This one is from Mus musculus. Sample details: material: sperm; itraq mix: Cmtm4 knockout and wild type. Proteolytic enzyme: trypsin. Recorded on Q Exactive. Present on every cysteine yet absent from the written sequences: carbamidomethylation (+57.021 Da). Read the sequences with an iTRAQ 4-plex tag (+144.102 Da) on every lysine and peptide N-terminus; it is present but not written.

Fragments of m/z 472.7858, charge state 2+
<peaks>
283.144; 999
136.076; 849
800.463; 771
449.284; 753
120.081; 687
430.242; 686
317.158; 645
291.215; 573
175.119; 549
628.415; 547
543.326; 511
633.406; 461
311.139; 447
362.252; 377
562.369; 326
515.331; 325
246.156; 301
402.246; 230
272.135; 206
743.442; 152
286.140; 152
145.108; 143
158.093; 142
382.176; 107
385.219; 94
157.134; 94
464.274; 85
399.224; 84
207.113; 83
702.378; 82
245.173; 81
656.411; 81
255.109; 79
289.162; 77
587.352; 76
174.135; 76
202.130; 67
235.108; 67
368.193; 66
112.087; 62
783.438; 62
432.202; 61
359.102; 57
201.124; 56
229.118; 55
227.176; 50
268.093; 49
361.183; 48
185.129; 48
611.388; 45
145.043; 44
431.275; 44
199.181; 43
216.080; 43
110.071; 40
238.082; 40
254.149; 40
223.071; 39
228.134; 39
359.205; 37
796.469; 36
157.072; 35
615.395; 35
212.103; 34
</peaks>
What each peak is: 112.087 is Imm-R-17, 145.108 is intact tag, 158.093 is y1-17, 174.135 is a1, 175.119 is y1, 202.130 is b1, 272.135 is y2-17, 289.162 is y2, 317.158 is b2, 385.219 is y3-17, 402.246 is y3, 430.242 is b3, 464.274 is parent-17^2, 515.331 is y4, 543.326 is b4, 611.388 is y5-17, 628.415 is y5, 656.411 is b5, 743.442 is y6
Best match: GDLLLNR
Est. probability: 0.99
Modified residues: only the fixed ones | Calculated mass: 943.5573 Da | Intensity explained: 36% | Residues the ladder does not order: none